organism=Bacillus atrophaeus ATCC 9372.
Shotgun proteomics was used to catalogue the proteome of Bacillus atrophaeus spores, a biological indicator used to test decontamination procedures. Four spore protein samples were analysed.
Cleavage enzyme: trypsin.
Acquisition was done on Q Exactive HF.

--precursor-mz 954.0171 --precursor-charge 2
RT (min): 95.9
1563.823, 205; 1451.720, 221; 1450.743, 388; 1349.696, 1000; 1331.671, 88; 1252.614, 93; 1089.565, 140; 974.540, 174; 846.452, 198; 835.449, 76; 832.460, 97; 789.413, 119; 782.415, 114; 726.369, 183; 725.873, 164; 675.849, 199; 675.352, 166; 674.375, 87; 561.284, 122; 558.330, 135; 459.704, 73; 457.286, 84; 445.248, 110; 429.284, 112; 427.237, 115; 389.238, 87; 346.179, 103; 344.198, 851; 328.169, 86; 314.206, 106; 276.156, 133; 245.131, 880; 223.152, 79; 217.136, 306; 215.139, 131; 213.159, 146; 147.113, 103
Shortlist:
- MLVITPYDKTAIGDIEK, very high, 99%
Monoisotopic mass: 1906.0122 Da
Error: +3.9 ppm
Matched intensity: 83%
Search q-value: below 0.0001
Protein: Ribosome-recycling factor (frr, A0ABM5LWC9)
Protein positions: 64-80
Species: Bacillus atrophaeus
Peak assignments:
  147.113 y1
  213.159 int. LV
  215.139 int. IT
  217.136 a2
  245.131 b2
  276.156 y2
  314.206 int. VIT
  344.198 b3
  389.238 y3
  457.286 b4
  558.330 b5
  561.284 y5
  674.375 y6
  675.352 y12 2+
  675.849 y12 2+ 13C
  725.873 y13 2+
  726.369 y13 2+ 13C
  782.415 y14 2+
  846.452 y8
  974.540 y9
  1089.565 y10
  1331.671 y12-H2O
  1349.696 y12
  1450.743 y13
  1563.823 y14